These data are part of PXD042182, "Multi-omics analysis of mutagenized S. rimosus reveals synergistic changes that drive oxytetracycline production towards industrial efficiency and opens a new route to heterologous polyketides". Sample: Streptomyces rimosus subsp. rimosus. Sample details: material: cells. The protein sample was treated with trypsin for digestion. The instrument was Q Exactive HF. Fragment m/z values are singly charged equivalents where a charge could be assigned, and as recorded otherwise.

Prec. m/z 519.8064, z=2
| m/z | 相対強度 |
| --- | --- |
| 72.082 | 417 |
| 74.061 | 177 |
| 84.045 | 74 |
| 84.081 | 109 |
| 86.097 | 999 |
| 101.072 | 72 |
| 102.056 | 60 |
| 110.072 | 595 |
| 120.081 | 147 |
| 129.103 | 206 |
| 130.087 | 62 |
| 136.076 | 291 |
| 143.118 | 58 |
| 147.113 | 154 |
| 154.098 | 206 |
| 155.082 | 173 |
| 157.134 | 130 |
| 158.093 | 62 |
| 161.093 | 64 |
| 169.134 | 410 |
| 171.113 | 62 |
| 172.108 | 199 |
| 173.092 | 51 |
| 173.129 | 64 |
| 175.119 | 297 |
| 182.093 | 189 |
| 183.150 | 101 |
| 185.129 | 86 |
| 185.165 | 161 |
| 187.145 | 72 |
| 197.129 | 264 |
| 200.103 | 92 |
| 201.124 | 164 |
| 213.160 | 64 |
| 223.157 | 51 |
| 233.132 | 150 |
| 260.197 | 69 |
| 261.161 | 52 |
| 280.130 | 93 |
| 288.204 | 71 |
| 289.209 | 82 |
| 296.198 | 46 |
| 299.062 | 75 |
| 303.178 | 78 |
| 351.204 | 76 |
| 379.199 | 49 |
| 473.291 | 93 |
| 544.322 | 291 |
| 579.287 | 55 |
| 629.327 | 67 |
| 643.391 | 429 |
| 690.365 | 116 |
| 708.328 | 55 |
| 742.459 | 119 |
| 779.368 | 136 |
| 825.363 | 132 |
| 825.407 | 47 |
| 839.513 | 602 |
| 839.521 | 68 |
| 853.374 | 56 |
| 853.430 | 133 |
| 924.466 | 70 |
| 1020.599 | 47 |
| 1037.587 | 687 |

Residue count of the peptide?
10 residues in total.

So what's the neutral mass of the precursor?
The m/z less the proton mass (1.00728), all multiplied by 2, is 1037.598 Da.

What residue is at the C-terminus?
Arginine (R)

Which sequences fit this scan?
1. QAPVVAANLR, 99%

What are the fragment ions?
72.082	imm(V)
84.045	imm(Q-NH3)
86.097	imm(L/I)
101.072	a1
158.093	y1-NH3
172.108	a2
175.119	y1
182.093	b2-H2O
200.103	b2
280.130	b3-NH3
288.204	y2
296.198	internal PVV
379.199	b4-NH3
544.322	y5
643.391	y6
742.459	y7
839.513	y8

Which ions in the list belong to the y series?
y1, y2, y5, y6, y7 and y8.